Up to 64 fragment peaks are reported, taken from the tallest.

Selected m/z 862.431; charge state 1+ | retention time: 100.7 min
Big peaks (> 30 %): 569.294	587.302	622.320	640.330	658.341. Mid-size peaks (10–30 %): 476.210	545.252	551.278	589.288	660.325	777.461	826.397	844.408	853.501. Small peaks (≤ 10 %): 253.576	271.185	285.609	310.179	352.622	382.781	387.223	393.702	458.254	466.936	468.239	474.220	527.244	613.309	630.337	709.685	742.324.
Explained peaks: 387.223 is b4 | 458.254 is b5 | 476.210 is y4 | 569.294 is b6-H2O | 587.302 is b6 | 589.288 is y5 | 630.337 is a7 | 640.330 is b7-H2O | 658.341 is b7 | 660.325 is y6 | 844.408 is p-H2O
Match: TTAIAEAW
Estimated confidence: 0.99
Modifications: none
Formula: C39H59N9O13
Monoisotopic mass: 861.4232 Da
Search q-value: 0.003
Observed mass: 861.424 Da

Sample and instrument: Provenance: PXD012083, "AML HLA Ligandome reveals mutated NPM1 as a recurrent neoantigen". Organism: Homo sapiens. Experimental condition: material: peripheral blood mononuclear cells; clinical group: acute myeloid leukemia; extract: HLA-bound peptides (immunoprecipitation). The workflow contained no protease digestion step. The peptide ions were fragmented by CID.